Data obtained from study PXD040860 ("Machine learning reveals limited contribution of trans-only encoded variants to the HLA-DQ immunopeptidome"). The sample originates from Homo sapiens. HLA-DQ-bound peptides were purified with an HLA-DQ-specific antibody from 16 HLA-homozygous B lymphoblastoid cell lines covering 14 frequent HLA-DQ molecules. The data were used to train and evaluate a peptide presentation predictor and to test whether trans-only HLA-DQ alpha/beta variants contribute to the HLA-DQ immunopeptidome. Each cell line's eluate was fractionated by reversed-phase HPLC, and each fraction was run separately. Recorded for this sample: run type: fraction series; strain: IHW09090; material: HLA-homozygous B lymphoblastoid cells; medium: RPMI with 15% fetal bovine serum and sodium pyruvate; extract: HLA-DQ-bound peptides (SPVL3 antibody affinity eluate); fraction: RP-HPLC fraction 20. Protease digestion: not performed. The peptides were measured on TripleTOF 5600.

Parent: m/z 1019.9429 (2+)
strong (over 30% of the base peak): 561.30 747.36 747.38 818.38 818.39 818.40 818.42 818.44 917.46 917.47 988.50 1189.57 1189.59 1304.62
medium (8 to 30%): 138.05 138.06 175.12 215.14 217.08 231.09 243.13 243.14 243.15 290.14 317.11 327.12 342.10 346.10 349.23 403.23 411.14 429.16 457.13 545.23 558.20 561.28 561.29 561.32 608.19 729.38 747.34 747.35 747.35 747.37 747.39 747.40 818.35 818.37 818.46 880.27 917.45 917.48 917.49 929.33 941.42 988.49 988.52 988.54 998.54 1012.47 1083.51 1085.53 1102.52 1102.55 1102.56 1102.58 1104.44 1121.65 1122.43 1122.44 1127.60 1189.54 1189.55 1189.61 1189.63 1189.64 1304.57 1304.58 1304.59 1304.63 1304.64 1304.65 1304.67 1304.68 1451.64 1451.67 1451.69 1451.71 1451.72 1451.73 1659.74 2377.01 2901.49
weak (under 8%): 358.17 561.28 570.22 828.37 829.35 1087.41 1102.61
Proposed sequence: LEDDDFDSNAVAGESALDR - 99%
Formula: C83H127N23O37
Precursor mass error: -2.5 ppm
Matched intensity: 24%
Bond coverage: 14 of 18
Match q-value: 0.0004
Measured neutral mass: 2037.871 Da
Order not fixed by the main ion series: L1-E2, G13-E14, S15-A16
Annotated peaks:
175.12  y1
290.14  y2
403.23  y3
561.29  y5
747.36  y7
818.40  y8
917.47  y9
988.50  y10
1102.55  y11
1189.57  y12
1304.62  y13
1451.67  y14
243.13  b2
358.17  b3
1122.43  b10
1085.53  y11-NH3
215.14  a2
317.11  int DSN